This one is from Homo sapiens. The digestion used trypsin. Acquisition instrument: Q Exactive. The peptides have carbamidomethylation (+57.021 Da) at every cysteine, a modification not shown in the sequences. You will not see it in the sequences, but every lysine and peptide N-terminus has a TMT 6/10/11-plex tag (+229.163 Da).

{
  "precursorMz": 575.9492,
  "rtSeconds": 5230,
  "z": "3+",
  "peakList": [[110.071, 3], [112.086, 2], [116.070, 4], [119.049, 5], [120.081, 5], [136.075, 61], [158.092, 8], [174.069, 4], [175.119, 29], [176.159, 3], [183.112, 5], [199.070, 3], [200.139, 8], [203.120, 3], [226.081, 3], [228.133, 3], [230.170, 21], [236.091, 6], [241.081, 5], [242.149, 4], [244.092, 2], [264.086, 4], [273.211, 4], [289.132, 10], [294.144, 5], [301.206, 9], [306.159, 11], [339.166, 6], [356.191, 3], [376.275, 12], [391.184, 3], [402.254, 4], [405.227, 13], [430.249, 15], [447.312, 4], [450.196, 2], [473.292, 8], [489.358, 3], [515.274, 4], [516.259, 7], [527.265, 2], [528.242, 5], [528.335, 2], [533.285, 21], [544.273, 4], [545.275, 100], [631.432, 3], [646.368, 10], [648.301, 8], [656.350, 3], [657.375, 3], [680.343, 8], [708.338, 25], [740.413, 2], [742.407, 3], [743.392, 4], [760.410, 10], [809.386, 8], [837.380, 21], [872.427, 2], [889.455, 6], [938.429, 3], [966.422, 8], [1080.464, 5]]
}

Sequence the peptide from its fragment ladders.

Precursor m/z 575.9492 at 3+ works out to 1724.826 Da neutral mass.

y ladder (C-terminus first), start = water + proton (19.018):
y1 175.119: +156.101 = R
y2 306.159: +131.040 = M
y3 405.227: +99.068 = V
y4 533.285: +128.058 = Q
y5 646.368: +113.083 = L/I
y6 760.410: +114.042 = N
y7 889.455: +129.045 = E
Subtracting the last y ion from MH+: 836.38 = unidentified residues

Take a proton (1.007) as the start and read the b series from the N-terminus:
b1 301.206: +300.199 = A with the terminal +229.16
b2 430.249: +129.043 = E
b3 545.275: +115.026 = D
b4 708.338: +163.063 = Y
b5 837.380: +129.042 = E
b6 966.422: +129.042 = E
b7 1080.464: +114.042 = N

Peptide: AEDYEENLQVMR | calculated mass: 1724.824 Da. Telling L from I takes more than these masses.

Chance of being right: 99%
Ions assigned: y1 = 175.119 | y2 = 306.159 | y3 = 405.227 | y4 = 533.285 | y5 = 646.368 | y6 = 760.410 | y7 = 889.455 | b1 = 301.206 | b2 = 430.249 | b3 = 545.275 | b4 = 708.338 | b5 = 837.380 | b6 = 966.422 | b7 = 1080.464 | y1-NH3 = 158.092 | y2-NH3 = 289.132 | y4-H2O = 515.274 | y4-NH3 = 516.259 | y6-NH3 = 743.392 | y7-NH3 = 872.427 | b3-H2O = 527.265 | a1 = 273.211 | a2 = 402.254 | a4 = 680.343 | a5 = 809.386 | a6 = 938.429 | internal-NL-CO = 200.139 | internal-EN-H2O = 226.081 | internal-NL = 228.133 | internal-LQ = 242.149 | internal-EN = 244.092 | internal-NLQ = 356.191 | Imm-R-NH3 = 112.086 | Imm-Y = 136.075 | whole tag = 230.170